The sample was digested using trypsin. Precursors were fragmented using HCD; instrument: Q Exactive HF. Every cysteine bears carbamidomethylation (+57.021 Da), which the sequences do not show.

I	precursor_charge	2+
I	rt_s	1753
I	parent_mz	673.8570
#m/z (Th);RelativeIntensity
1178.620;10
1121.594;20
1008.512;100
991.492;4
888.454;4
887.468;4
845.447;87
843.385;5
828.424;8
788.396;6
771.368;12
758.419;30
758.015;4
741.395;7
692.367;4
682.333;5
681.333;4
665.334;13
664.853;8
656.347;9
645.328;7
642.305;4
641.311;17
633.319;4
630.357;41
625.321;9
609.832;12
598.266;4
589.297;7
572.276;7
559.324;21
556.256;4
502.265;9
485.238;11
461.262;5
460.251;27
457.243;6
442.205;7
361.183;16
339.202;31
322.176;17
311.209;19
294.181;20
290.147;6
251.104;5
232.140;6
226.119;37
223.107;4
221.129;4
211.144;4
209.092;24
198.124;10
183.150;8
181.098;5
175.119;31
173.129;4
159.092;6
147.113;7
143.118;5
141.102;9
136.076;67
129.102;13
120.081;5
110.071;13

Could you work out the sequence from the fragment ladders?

Precursor record: m/z 673.8570 | charge 2+ | neutral mass 1345.699 Da.

y series, reading in from the C-terminus, initial value water plus a proton (19.018):
y1 175.119: +156.101 = R
y2 290.147: +115.028 = D
y3 361.183: +71.036 = A
y4 460.251: +99.068 = V
y5 559.324: +99.073 = V
y6 630.357: +71.033 = A
y7 758.419: +128.062 = Q
y8 845.447: +87.028 = S
y9 1008.512: +163.065 = Y
Step from the final y ion to the whole peptide (MH+): 338.19 = unidentified residues

b-ion ladder, read starting at the N-terminus, from a single proton (1.007):
b? 339.202: +338.195 = unidentified residues
b? 502.265: +163.063 = Y
b? 589.297: +87.032 = S
b? 788.396: +199.099 = a gap (could be A + Q, in either order)
b? 887.468: +99.072 = V

Together the steps give [gap 338.195]YSQAVVADR, with each open stretch written as its mass.

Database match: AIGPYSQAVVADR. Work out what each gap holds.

- AIGP: calculated 338.195, observed 338.195
Whole peptide: calculated 1345.699 Da, measured 1345.699.

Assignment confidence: 99%
Peaks accounted for:
- 1008.512: y9
- 845.447: y8
- 136.076: Imm-Y
- 630.357: y6
- 175.119: y1
- 339.202: b4
- 758.419: y7
- 460.251: y4
- 559.324: y5
- 311.209: a4
- 361.183: y3
- 771.368: b8-NH3
- 502.265: b5
- 828.424: y8-NH3
- 664.853: p-H2O(2+)
- 741.395: y7-NH3
- 589.297: b6
- 788.396: b8
- 290.147: y2
- 251.104: YS internal
- 991.492: y9-NH3
- 887.468: b9
- 223.107: YS-CO internal